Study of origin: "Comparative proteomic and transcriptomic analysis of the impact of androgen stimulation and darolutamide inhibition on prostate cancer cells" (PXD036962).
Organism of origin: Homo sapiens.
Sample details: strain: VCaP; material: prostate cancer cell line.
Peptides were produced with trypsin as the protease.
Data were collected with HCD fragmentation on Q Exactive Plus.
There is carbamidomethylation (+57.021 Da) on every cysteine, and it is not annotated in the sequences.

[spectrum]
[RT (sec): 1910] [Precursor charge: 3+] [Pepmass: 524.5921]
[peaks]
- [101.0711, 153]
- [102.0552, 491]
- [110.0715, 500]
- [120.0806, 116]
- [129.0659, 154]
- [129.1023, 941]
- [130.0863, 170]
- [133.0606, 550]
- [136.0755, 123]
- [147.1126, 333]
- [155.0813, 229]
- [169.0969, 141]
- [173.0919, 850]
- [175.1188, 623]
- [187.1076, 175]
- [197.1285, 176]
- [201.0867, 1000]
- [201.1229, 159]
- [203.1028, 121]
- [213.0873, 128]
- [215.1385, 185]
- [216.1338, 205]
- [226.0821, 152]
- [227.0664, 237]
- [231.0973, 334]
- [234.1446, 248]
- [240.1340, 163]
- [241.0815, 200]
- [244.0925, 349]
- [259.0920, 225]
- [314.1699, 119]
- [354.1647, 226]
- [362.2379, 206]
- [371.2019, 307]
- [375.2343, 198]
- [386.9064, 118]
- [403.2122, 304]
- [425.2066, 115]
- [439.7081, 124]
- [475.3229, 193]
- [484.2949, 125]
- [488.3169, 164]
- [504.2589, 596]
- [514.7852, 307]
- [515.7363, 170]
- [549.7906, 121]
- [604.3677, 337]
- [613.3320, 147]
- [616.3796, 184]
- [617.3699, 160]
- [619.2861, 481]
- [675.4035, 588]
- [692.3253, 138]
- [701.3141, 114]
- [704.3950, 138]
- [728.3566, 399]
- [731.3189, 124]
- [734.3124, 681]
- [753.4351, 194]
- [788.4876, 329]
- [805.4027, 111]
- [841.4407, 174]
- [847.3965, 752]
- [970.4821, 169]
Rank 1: DQTEKEIDEIHSK (prob. 0.99)
Formula: C65H106N18O27 | Calculated mass: 1570.7475 Da | Error: +4.4 ppm | Matched intensity: 29% | Cleavages seen: 9 of 12 | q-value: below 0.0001 | Organism: Homo sapiens | Stretches of unproven order: D1-Q2, T3-E4, E9-I10
Ions assigned: 129.1023 -> y1-18, 110.0715 -> immonium H, 102.0552 -> immonium E, 728.3566 -> y6, 244.0925 -> b2, 147.1126 -> y1, 371.2019 -> y3, 234.1446 -> y2, 227.0664 -> b2-17, 216.1338 -> y2-18, 841.4407 -> y7, 130.0863 -> y1-17, 970.4821 -> y8, 101.0711 -> immonium Q, 226.0821 -> b2-18, 613.3320 -> y5, 731.3189 -> b6, 549.7906 -> y9(2+)
Likely interfering peptide: VDNDENEHQLSLR (3+), giving 175.1188 -> y1, 375.2343 -> y3, 488.3169 -> y4, 616.3796 -> y5, 753.4351 -> y6